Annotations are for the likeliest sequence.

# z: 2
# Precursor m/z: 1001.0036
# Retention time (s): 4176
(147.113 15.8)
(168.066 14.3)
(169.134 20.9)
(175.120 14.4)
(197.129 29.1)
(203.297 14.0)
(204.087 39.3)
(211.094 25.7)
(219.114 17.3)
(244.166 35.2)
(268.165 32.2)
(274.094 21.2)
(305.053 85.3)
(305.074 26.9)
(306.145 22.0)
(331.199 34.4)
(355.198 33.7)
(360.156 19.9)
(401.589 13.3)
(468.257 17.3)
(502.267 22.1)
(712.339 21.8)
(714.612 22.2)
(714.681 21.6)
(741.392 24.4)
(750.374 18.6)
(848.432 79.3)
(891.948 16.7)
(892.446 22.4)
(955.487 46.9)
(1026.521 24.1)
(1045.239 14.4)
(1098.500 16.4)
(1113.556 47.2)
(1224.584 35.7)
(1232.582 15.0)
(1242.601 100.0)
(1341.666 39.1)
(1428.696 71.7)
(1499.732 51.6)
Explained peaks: y1 147.113 | internal PV-28 169.134 | internal PV 197.129 | b2 219.114 | y2 244.166 | internal PVA 268.165 | b3 306.145 | y3 331.199 | internal SPVA 355.198 | y4 468.257 | b5 502.267 | b8-18 741.392 | y15(2+) 750.374 | y17(2+) 848.432 | y18(2+) 891.948 | y18(2+) 13C 892.446 | y9 955.487 | y10 1026.521 | y11 1113.556 | y12-18 1224.584 | y12 1242.601 | y13 1341.666 | y14 1428.696 | y15 1499.732
First choice: AFSPVASVESASGETLHSPK [99%]
Elemental formula: C87H137N23O31
Mass error: +3.8 ppm
Explained intensity: 69%
Organism: Mus musculus
Residues whose order the peaks leave open: A1-F2, P4-V5, S12-L16

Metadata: The material is from Mus musculus. Conditions of this sample: material: cerebrospinal fluid. The protein sample was treated with trypsin for digestion. The instrument in this experiment was Q Exactive HF; ions were fragmented by HCD.